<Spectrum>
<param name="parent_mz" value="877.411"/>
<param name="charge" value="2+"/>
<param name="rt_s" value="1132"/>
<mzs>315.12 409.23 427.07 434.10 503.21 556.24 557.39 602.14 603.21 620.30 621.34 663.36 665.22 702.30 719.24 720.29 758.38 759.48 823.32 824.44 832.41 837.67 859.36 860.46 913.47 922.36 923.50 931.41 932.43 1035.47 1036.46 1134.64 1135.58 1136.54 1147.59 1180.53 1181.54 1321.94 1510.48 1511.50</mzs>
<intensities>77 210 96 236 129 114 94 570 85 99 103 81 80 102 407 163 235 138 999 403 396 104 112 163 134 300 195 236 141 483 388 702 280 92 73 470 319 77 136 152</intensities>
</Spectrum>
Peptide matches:
1) [+57.0215]-DNM[+15.9949]SVVLVC[+57.0215]FSNAPK [0.40]
Observed mass: 1752.807 Da
Fragment assignments:
m/z 315.12: y3
m/z 434.10: b3
m/z 503.21: b4-H2O
m/z 602.14: b5-H2O
m/z 620.30: b5
m/z 663.36: y6
m/z 702.30: b6-NH3
m/z 719.24: b6
m/z 720.29: b6 13C
m/z 823.32: y7
m/z 824.44: y7 13C
m/z 832.41: b7
m/z 913.47: b8-H2O
m/z 922.36: y8
m/z 923.50: y8 13C
m/z 931.41: b8
m/z 932.43: b8 13C
m/z 1035.47: y9
m/z 1036.46: y9 13C
m/z 1134.64: y10
m/z 1135.58: y10 13C
m/z 1510.48: b13
m/z 1511.50: b13 13C

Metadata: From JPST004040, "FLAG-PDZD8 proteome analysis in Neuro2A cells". Taxon: Mus musculus. Conditions of this sample: strain: Neuro2A; material: cells; extract: anti-FLAG immunoprecipitate, SDS-PAGE gel. The proteins had been digested by trypsin. The fragmentation method was CID, and the measurements were made on LTQ Orbitrap. Fragment m/z values are accurate only to about 0.5.